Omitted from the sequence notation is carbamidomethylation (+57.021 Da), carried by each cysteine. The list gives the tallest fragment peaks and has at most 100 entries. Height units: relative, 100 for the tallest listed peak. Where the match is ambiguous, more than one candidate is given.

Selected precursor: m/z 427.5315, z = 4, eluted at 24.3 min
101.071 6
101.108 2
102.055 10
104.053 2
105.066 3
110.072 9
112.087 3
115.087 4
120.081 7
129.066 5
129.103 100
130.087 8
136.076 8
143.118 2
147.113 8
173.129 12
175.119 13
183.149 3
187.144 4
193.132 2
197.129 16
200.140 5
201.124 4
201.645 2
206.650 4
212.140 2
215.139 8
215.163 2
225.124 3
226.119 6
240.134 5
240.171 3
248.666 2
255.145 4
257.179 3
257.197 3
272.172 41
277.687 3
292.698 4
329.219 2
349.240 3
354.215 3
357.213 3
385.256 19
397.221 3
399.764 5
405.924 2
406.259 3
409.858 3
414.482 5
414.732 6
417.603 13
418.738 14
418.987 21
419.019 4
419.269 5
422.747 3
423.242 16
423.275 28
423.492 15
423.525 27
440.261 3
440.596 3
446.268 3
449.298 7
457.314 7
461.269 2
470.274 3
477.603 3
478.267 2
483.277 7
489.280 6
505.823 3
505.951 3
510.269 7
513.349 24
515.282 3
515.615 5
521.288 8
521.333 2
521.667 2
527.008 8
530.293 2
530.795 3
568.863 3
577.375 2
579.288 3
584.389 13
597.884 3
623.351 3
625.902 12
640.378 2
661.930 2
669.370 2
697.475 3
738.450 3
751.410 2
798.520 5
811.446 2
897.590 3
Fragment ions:
129.103  b2^2
272.172  y2
423.275  parent-NH3^4
423.525  parent-NH3^4+i
513.349  y4
385.256  y3
197.129  int. VP
175.119  y1
417.603  y11^3
584.389  y5
625.902  y11^2
173.129  int. TV-CO
215.139  int. TI
527.008  y14^3
449.298  y8^2
457.314  b4
226.119  int. PQ
101.071  imm. Q
399.764  y7^2
200.140  int. AK
798.520  y7
201.124  int. TV
255.145  y2-NH3
292.698  y5^2
187.144  int. TI-CO
597.884  b11^2
257.197  b2
257.179  y4^2
568.863  y10-NH3^2
112.087  imm. R-NH3
697.475  y6
505.823  b9^2
354.215  int. PQK
240.171  b2-NH3
897.590  y8
349.240  y6^2
277.687  b5^2
101.108  a1
248.666  y4-NH3^2
329.219  int. KTV
193.132  y3^2
577.375  y10^2
661.930  b12^2
Top candidate: KKTVPQKVTIAKIPR (firm)
Modified residues: none; Molecular formula: C78H143N23O19; Mass error: +2.2 ppm; Protein: Density-regulated protein (DENR, O43583); Residues: 108-122; Species: Homo sapiens; Neutral mass: 1706.097 Da

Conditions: Organism(s): Homo sapiens. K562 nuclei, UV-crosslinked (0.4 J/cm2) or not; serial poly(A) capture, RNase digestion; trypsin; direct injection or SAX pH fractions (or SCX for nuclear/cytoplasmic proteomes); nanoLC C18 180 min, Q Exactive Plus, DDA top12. Experimental condition: strain: K562; material: cytoplasmic fraction; extract: total protein; method: nanoLC-MS/MS Q Exactive Plus, data-dependent; fraction: unfractionated. Proteins were digested with trypsin. Fragmentation: HCD.